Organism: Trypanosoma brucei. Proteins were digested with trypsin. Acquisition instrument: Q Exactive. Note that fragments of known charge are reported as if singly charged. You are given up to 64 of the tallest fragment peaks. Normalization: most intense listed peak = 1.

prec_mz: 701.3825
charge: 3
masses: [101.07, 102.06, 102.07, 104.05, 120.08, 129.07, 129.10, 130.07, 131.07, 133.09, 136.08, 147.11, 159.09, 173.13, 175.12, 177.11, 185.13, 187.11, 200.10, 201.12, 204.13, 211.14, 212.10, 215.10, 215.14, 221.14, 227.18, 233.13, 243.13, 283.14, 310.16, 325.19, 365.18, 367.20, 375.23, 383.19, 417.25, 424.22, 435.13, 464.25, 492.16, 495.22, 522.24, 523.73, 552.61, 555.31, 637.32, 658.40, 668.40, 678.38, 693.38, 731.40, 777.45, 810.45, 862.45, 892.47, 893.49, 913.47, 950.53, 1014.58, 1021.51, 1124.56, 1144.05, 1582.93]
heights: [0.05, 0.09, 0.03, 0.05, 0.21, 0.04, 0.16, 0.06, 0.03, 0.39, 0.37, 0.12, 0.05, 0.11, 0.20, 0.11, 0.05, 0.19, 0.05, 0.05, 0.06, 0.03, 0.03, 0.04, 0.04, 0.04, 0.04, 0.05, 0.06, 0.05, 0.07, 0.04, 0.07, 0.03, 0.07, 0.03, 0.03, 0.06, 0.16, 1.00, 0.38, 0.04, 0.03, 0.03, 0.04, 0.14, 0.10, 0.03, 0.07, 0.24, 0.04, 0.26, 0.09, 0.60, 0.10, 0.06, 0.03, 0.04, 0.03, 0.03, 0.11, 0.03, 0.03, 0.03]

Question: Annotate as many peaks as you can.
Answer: 147.11 -> y(1) +K, 204.13 -> y(2) +G, 367.20 -> y(3) +Y, 464.25 -> y(4) +P, 678.38 -> y(6) +TI, 777.45 -> y(7) +V, 892.47 -> y(8) +D, 1021.51 -> y(9) +E, 129.07 -> b(2) +AG, 200.10 -> b(3) +A, 555.31 -> b(6) +LEL, 668.40 -> b(7) +I, 129.10 -> y(1)-H2O, 187.11 -> y(2)-NH3, 424.22 -> b(5)-H2O, 950.53 -> b(11)-H2O, 101.07 -> a(2), 102.06 -> Imm-E, 136.08 -> Imm-Y

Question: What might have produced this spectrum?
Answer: AGALELIAGTALEDVTIPYGK
Match confidence: secure, 99%
Next best: none found

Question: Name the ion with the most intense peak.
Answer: m/z 464.25, ion y(4), the last 4 residues (PYGK), charge 1+.